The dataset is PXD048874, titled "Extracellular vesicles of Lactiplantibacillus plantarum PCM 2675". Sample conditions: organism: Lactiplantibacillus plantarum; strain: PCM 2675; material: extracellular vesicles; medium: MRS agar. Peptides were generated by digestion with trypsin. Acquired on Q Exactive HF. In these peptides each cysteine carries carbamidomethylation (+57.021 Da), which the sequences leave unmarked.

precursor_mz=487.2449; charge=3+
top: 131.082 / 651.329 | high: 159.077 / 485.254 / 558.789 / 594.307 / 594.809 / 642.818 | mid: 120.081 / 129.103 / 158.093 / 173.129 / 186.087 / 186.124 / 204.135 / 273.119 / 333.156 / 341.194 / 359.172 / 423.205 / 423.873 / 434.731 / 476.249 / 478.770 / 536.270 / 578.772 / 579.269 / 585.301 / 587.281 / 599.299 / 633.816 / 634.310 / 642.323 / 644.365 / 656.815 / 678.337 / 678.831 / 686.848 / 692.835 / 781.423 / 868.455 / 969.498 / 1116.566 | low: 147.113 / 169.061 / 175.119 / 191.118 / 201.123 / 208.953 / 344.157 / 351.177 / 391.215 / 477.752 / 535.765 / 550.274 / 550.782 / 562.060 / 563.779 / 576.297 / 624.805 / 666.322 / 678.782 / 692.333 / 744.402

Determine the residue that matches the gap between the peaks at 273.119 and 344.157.
The difference is 71.038, which corresponds to alanine (A), residue mass 71.037.

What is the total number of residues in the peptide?
Its length is 13 residues.

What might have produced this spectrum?
SANAFTSHRFHGK
Estimated probability: 0.99

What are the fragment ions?
651.329 -> y11++; 131.082 -> a2; 558.789 -> y9++; 642.818 -> y11-NH3++; 159.077 -> b2; 594.809 -> y10++ M+1; 594.307 -> y10++; 485.254 -> y8++; 969.498 -> y8; 868.455 -> y7; 129.103 -> y1-H2O; 120.081 -> F immonium; 686.848 -> y12++; 186.087 -> int. AN; 204.135 -> y2; 158.093 -> int. AN-CO; 1116.566 -> y9; 781.423 -> y6; 642.323 -> y11-H2O++; 434.731 -> y7++; 333.156 -> int. NAF; 585.301 -> y10-H2O++; 273.119 -> b3; 644.365 -> y5; 476.249 -> y8-H2O++; 341.194 -> y3; 678.337 -> y12-NH3++; 186.124 -> y2-H2O; 147.113 -> y1; 344.157 -> b4; 391.215 -> y6++; 550.274 -> y9-NH3++

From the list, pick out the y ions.
y1, y2, y3, y5, y6, y7, y8, y9, y10, y11 and y12.